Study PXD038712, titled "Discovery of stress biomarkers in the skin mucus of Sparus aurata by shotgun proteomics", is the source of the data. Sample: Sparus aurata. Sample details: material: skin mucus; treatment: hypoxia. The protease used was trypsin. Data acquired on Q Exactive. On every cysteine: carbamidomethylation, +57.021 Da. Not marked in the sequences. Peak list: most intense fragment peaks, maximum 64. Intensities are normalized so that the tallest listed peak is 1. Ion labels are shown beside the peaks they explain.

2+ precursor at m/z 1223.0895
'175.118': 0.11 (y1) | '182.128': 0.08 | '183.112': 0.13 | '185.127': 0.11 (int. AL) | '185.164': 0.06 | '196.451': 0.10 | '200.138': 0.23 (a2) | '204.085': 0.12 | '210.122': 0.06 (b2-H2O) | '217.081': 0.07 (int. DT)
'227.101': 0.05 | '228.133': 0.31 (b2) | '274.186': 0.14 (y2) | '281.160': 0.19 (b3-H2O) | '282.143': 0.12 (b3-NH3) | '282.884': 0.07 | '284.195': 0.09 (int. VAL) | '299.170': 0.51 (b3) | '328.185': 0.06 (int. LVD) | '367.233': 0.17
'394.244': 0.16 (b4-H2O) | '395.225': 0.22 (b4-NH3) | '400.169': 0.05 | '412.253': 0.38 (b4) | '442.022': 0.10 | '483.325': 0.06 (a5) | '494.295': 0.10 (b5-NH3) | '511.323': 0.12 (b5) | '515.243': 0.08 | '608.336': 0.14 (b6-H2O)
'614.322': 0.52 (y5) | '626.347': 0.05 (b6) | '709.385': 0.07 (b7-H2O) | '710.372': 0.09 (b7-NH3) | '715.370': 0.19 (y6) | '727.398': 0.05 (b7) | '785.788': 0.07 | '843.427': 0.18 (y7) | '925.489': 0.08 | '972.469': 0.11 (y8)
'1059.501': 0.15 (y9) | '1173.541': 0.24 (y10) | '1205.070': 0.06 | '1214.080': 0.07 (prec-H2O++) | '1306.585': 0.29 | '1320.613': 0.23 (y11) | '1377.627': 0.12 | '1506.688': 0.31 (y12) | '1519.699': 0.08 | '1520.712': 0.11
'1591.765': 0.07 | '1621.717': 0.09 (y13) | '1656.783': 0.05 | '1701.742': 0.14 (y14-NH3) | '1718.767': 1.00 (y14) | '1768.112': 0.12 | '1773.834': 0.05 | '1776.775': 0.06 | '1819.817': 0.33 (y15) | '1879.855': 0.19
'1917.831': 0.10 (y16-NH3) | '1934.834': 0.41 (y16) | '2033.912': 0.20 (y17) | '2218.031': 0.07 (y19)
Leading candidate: QVALVDTPDWFNSEQTPNEVR, 99%
PTMs: none | Formula: C107H161N29O37 | Calculated monoisotopic mass: 2444.1608 Da | Precursor error: +1.5 ppm | Cleavages seen: 17 of 20 | Source protein: Uncharacterized LOC115588455 (LOC115588455, A0A671TVD5) | Location: 447-467 | Neutral mass: 2444.164 Da | Stretches of unproven order: Q1-V2, P17-E19